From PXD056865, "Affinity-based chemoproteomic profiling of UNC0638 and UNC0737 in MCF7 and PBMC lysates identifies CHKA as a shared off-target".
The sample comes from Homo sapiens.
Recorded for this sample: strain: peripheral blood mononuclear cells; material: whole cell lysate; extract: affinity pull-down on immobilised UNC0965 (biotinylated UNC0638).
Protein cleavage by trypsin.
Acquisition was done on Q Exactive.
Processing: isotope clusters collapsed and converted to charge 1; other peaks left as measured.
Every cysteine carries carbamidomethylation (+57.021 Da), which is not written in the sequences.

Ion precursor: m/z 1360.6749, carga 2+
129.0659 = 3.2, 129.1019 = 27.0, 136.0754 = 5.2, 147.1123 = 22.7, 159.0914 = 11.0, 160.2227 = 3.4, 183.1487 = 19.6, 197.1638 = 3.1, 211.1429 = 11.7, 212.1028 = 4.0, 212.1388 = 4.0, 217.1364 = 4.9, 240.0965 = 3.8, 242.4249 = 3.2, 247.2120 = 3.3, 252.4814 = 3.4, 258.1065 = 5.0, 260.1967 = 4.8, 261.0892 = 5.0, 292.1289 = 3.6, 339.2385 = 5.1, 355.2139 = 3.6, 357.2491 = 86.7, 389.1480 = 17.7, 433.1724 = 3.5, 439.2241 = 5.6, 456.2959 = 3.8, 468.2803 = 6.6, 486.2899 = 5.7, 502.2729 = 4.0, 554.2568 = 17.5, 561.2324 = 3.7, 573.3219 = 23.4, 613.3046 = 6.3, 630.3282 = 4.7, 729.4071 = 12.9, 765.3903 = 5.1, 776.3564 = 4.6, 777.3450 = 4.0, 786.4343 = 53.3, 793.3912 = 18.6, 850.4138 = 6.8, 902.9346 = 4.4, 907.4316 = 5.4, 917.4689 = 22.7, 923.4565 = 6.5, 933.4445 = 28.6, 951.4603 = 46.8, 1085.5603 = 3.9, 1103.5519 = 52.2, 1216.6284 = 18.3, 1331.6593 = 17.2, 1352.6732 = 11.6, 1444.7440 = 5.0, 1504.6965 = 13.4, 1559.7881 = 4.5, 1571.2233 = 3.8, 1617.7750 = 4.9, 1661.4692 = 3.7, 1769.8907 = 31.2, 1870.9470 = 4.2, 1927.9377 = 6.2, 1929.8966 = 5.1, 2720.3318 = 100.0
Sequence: KLMEQYGTPNNIDIWMGGVSEPLK
Estimated confidence: high
Molecular formula: C121H190N30O37S2 | Calculated monoisotopic mass: 2719.3350 Da | Share of listed intensity explained: 90% | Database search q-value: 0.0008 | From protein: Myeloperoxidase (MPO, P05164) | Residues: 629-652 | Residues whose order the peaks leave open: K1-E4, P9-N11, G18-V19
Peaks accounted for: 2720.3318 -> p | 357.2491 -> y3 | 786.4343 -> y8 | 1103.5519 -> y10 | 951.4603 -> b8 | 1769.8907 -> y16 | 933.4445 -> b8-H2O | 129.1019 -> y1-H2O | 573.3219 -> y5 | 147.1123 -> y1 | 917.4689 -> y9 | 183.1487 -> int. PL-CO | 793.3912 -> b6 | 1216.6284 -> y11 | 389.1480 -> int. MEQ | 554.2568 -> int. PNNID | 1331.6593 -> y12 | 1504.6965 -> b13 | 729.4071 -> y7 | 211.1429 -> int. PL | 159.0914 -> imm. W | 850.4138 -> b7 | 468.2803 -> y4-H2O | 923.4565 -> a8 | 613.3046 -> b5-NH3 | 1927.9377 -> y18 | 486.2899 -> y4 | 136.0754 -> imm. Y | 339.2385 -> y3-H2O | 765.3903 -> a6 | 1444.7440 -> y13 | 261.0892 -> int. ME | 258.1065 -> int. EQ | 1617.7750 -> b14 | 260.1967 -> y2 | 630.3282 -> b5 | 776.3564 -> b6-NH3 | 1870.9470 -> y17 | 502.2729 -> b4 | 212.1028 -> int. PN | 1085.5603 -> y10-H2O | 240.0965 -> int. EQ-H2O | 355.2139 -> b3-H2O | 292.1289 -> int. QY